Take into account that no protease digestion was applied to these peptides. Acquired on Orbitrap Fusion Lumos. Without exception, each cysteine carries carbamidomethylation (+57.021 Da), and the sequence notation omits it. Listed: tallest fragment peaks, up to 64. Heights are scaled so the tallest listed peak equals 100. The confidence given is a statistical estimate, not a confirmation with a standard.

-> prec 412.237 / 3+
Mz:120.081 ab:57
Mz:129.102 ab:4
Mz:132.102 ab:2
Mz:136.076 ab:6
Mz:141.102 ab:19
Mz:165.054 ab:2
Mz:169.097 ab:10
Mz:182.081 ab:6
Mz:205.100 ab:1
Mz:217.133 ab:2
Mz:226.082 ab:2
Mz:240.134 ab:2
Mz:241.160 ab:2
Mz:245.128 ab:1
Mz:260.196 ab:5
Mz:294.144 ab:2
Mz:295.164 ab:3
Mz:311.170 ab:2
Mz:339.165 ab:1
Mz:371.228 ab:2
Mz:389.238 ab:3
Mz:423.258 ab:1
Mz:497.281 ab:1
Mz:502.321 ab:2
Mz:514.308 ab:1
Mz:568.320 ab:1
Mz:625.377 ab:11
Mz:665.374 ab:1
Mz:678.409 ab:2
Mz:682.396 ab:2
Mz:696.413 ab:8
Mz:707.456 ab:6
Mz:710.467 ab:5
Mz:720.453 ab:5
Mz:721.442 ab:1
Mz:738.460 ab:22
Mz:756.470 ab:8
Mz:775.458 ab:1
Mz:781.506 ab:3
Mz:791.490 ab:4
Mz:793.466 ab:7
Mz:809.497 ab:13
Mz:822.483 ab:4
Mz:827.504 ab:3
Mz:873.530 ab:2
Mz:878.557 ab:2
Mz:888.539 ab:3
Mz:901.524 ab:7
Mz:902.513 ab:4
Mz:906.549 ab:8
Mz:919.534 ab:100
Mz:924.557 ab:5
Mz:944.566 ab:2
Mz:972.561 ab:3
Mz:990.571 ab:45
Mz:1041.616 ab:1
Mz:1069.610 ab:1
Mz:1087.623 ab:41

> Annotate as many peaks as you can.
182.081: y1 +Y, 295.164: y2 +L, 423.258: y3 +K, 707.456: y5 +RK, 822.483: y6 +D, 919.534: y7 +P, 990.571: y8 +A, 1087.623: y9 +P, 245.128: b2 +FP, 901.524: y7-H2O, 902.513: y7-NH3, 972.561: y8-H2O, 1069.610: y9-H2O, 217.133: a2, 141.102: int. PA-CO, 169.097: int. PA, 497.281: int. PDRK, 625.377: int. PDRKK, 665.374: int. PAPDRK, 738.460: int. PDRKKL, 120.081: imm(F), 136.076: imm(Y)

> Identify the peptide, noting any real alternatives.
#1 FPAPDRKKLY (confidence 99%)

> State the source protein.
Protein strawberry notch homolog 1 (SBNO1, A3KN83, Homo sapiens), residues 669 to 678.

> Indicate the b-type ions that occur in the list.
b2.

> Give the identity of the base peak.
m/z 919.534 = y7; the last 7 residues (PDRKKLY), charge 1+.

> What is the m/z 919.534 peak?
The signal at m/z 919.534 is annotated y7: the last 7 residues (PDRKKLY), charge 1+.